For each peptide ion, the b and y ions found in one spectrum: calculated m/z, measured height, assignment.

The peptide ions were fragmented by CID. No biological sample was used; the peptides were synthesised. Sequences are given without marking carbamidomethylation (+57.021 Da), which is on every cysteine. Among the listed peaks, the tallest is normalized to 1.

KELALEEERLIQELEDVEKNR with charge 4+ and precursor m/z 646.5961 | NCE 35
258.145/0.010 "b2"
289.162/0.020 "y2"
323.188/0.040 "y5++"
371.229/0.010 "b3"
380.701/0.060 "y6++"
417.257/0.050 "y3"
445.222/0.020 "y7++"
501.764/0.050 "y8++"
527.954/0.010 "b13+++"
546.299/0.090 "y4"
547.969/0.040 "y13+++"
555.350/0.010 "b5"
566.286/0.020 "y9++"
590.983/0.110 "y14+++"
606.335/0.020 "b10++"
630.315/0.030 "y10++"
633.997/0.070 "y15+++"
662.877/0.050 "b11++"
677.011/0.040 "y16+++"
684.393/0.010 "b6"
714.706/0.100 "y17+++"
726.906/0.060 "b12++"
738.385/0.180 "y18+++"
743.399/0.020 "y12++"
760.395/0.080 "y6"
776.080/0.370 "y19+++"
791.428/0.140 "b13++"
813.435/0.180 "b7"
819.094/1.000 "y20+++"
821.450/0.020 "y13++"
847.970/0.030 "b14++"
889.437/0.070 "y7"
912.491/0.040 "b15++"
950.492/0.020 "y15++"
970.005/0.100 "b16++"
1002.521/0.020 "y8"
1015.013/0.030 "y16++"
1019.539/0.010 "b17++"
1071.556/0.020 "y17++"
1084.060/0.010 "b18++"
1107.074/0.030 "y18++"

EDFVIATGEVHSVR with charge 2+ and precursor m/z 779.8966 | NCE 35
245.077/0.040 "b2"
274.187/0.020 "y2"
361.219/0.120 "y3"
392.145/0.160 "b3"
442.733/0.010 "y8++"
478.251/0.030 "y9++"
491.214/0.190 "b4"
498.278/0.230 "y4"
534.793/0.070 "y10++"
584.328/0.120 "y11++"
597.347/0.220 "y5"
599.791/0.010 "b11++"
604.298/0.140 "b5"
643.307/0.020 "b12++"
657.862/0.330 "y12++"
675.335/0.110 "b6"
715.375/0.060 "y13++"
726.389/0.110 "y6"
783.411/0.020 "y7"
833.404/0.020 "b8"
884.458/0.640 "y8"
955.496/1.000 "y9"
962.447/0.050 "b9"
1061.515/0.050 "b10"
1068.580/0.580 "y10"
1167.648/0.060 "y11"
1198.574/0.110 "b11"
1285.606/0.030 "b12"
1384.674/0.040 "b13"

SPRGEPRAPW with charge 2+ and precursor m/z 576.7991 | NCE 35
205.097/0.030 "y1"
302.150/0.190 "y2"
341.193/0.040 "b3"
373.187/0.050 "y3"
390.709/0.300 "b7++"
398.215/0.040 "b4"
426.228/0.090 "b8++"
474.754/0.070 "b9++"
484.757/0.160 "y8++"
527.257/0.870 "b5"
529.288/0.010 "y4"
533.283/0.050 "y9++"
626.341/1.000 "y5"
755.383/0.010 "y6"
780.411/0.030 "b7"
812.405/0.150 "y7"

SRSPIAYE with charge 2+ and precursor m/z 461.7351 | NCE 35
148.060/0.300 "y1"
214.616/0.040 "b4++"
244.140/0.030 "b2"
306.677/0.020 "b6++"
311.124/0.790 "y2"
331.172/0.040 "b3"
382.161/0.240 "y3"
388.208/0.650 "b7++"
418.219/0.020 "y7++"
428.225/0.010 "b4"
541.309/0.450 "b5"
592.298/0.030 "y5"
612.346/1.000 "b6"
679.330/0.050 "y6"
775.410/0.960 "b7"

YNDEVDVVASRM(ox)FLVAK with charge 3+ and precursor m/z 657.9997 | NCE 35
278.114/0.060 "b2"
393.140/0.030 "b3"
440.757/0.020 "y7++"
484.273/0.020 "y8++"
519.792/0.050 "y9++"
522.183/0.030 "b4"
569.326/0.070 "y10++"
577.371/0.270 "y5"
618.860/0.050 "y11++"
621.251/0.040 "b5"
624.796/0.010 "b11++"
676.374/0.310 "y12++"
724.406/0.020 "y6"
725.908/0.340 "y13++"
736.278/0.020 "b6"
771.848/0.020 "b13++"
790.429/0.210 "y14++"
847.943/1.000 "y15++"
877.925/0.010 "b15++"
880.507/0.020 "y7"
904.964/0.280 "y16++"
913.443/0.020 "b16++"

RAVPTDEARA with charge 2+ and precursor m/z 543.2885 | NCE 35
228.146/0.042 "b2"
246.156/0.074 "y2"
317.193/0.411 "y3"
327.214/0.084 "b3"
331.659/0.021 "y6++"
380.185/0.011 "y7++"
385.196/0.021 "b7++"
420.714/0.042 "b8++"
424.267/0.021 "b4"
429.719/0.063 "y8++"
446.236/0.547 "y4"
465.238/0.074 "y9++"
498.765/1.000 "b9++"
525.314/0.326 "b5"
561.263/0.063 "y5"
640.341/0.705 "b6"
662.310/0.021 "y6"
759.363/0.116 "y7"
769.384/0.526 "b7"
840.421/0.074 "b8"
858.432/0.042 "y8"
929.469/0.063 "y9"

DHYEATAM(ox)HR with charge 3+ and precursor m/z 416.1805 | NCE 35
175.119/0.100 "y1"
208.582/0.020 "b3++"
230.110/0.030 "y3++"
253.093/0.420 "b2"
265.629/0.190 "y4++"
273.103/0.020 "b4++"
312.178/0.200 "y2"
316.153/0.120 "y5++"
351.671/0.190 "y6++"
359.146/0.080 "b6++"
394.664/1.000 "b7++"
459.213/0.360 "y3"
497.724/0.900 "y8++"
530.250/0.310 "y4"
545.199/0.080 "b4"
566.254/0.040 "y9++"
616.236/0.140 "b5"
631.298/0.050 "y5"
702.335/0.060 "y6"
717.284/0.080 "b6"
788.321/0.030 "b7"
935.356/0.020 "b8"

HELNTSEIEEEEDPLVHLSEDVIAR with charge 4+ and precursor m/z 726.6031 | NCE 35
229.658/0.020 "y4++"
246.156/0.060 "y2"
267.109/0.010 "b2"
287.171/0.010 "y5++"
298.145/0.040 "b5++"
341.661/0.050 "b6++"
347.189/0.010 "y9+++"
351.693/0.030 "y6++"
359.240/0.300 "y3"
380.193/0.030 "b3"
395.209/0.060 "y7++"
406.183/0.040 "b7++"
417.907/0.020 "y11+++"
450.258/0.090 "y12+++"
451.751/0.030 "y8++"
458.309/0.110 "y4"
462.725/0.220 "b8++"
488.600/0.030 "y13+++"
494.236/0.060 "b4"
520.280/0.150 "y9++"
527.246/0.250 "b9++"
531.614/0.060 "y14+++"
569.814/0.070 "y10++"
573.336/0.210 "y5"
574.628/0.080 "y15+++"
591.767/0.310 "b10++"
595.283/0.180 "b5"
617.643/0.180 "y16+++"
626.356/0.130 "y11++"
656.289/0.370 "b11++"
660.657/0.410 "y17+++"
667.973/0.130 "b17+++"
674.883/0.520 "y12++"
682.315/0.220 "b6"
698.351/0.530 "y18+++"
702.378/0.290 "y6"
705.667/0.260 "b18+++"
720.810/0.070 "b12++"
732.396/0.090 "y13++"
734.678/0.070 "b19+++"
741.366/0.070 "y19+++"
770.376/0.090 "y20+++"
777.692/0.050 "b20+++"
778.323/0.230 "b13++"
789.410/0.170 "y7"
796.918/1.000 "y14++"
804.059/0.090 "y21+++"
811.358/0.690 "b7"
816.035/0.320 "b21+++"
826.850/0.130 "b14++"
842.073/0.080 "y22+++"
849.057/0.400 "b22+++"
861.439/0.840 "y15++"
879.768/0.070 "y23+++"
883.392/0.100 "b15++"
886.752/0.340 "b23+++"
902.494/0.100 "y8"
910.431/0.140 "b24+++"
922.782/0.060 "y24+++"
924.442/0.520 "b8"
925.960/0.700 "y16++"
932.926/0.170 "b16++"
990.481/0.620 "y17++"
1001.455/0.090 "b17++"
1039.553/0.100 "y9"
1047.023/0.050 "y18++"
1053.485/0.250 "b9"
1057.997/0.050 "b18++"
1101.513/0.060 "b19++"
1111.545/0.050 "y19++"
1138.621/0.050 "y10"
1155.061/0.010 "y20++"
1166.035/0.020 "b20++"
1182.527/0.060 "b10"
1223.548/0.230 "b21++"
1365.143/0.010 "b24++"

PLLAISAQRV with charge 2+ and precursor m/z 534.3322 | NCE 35
211.144/0.356 "b2"
324.228/0.356 "b3"
395.265/0.559 "b4"
429.264/0.102 "y8++"
473.283/0.102 "y4"
475.793/0.034 "b9++"
485.806/0.051 "y9++"
508.349/0.610 "b5"
560.315/1.000 "y5"
666.419/0.034 "b7"
673.399/0.712 "y6"
744.436/0.661 "y7"
857.520/0.712 "y8"
970.604/0.051 "y9"

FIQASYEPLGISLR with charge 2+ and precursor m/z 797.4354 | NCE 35
261.160/0.030 "b2"
288.203/0.030 "y2"
375.235/0.390 "y3"
389.218/0.170 "b3"
460.255/0.120 "b4"
488.319/0.050 "y4"
545.341/0.150 "y5"
547.287/0.140 "b5"
658.425/0.290 "y6"
667.359/0.420 "y12++"
710.351/0.110 "b6"
723.901/0.020 "y13++"
755.477/1.000 "y7"
839.393/0.360 "b7"
884.520/0.630 "y8"
936.446/0.010 "b8"
1047.583/0.590 "y9"
1049.530/0.090 "b9"
1106.552/0.040 "b10"
1134.615/0.480 "y10"
1205.652/0.380 "y11"
1219.636/0.410 "b11"
1306.668/0.030 "b12"
1333.711/0.070 "y12"
1419.752/0.020 "b13"

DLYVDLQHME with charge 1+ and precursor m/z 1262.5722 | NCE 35
392.182/0.020 "b3"
416.160/0.140 "y3"
491.250/0.030 "b4"
544.218/0.060 "y4"
606.277/0.040 "b5"
657.302/0.120 "y5"
719.361/0.130 "b6"
772.329/0.130 "y6"
847.420/0.090 "b7"
871.398/0.090 "y7"
984.479/0.640 "b8"
1034.461/0.110 "y8"
1115.519/1.000 "b9"
1147.545/0.230 "y9"

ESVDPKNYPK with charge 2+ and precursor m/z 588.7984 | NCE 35
217.082/0.011 "b2"
244.166/0.080 "y2"
373.713/0.988 "y6++"
407.229/0.034 "y3"
431.177/0.138 "b4"
480.761/0.103 "y8++"
515.746/0.023 "b9++"
521.272/0.069 "y4"
524.277/0.195 "y9++"
649.367/0.034 "y5"
746.420/1.000 "y6"
861.446/0.149 "y7"
933.431/0.080 "b8"
960.515/0.034 "y8"

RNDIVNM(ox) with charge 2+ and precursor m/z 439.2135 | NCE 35
166.053/0.150 "y1"
280.096/0.680 "y2"
356.690/0.030 "b6++"
379.165/0.200 "y3"
386.178/0.020 "b3"
499.262/0.350 "b4"
598.331/1.000 "b5"
712.374/0.330 "b6"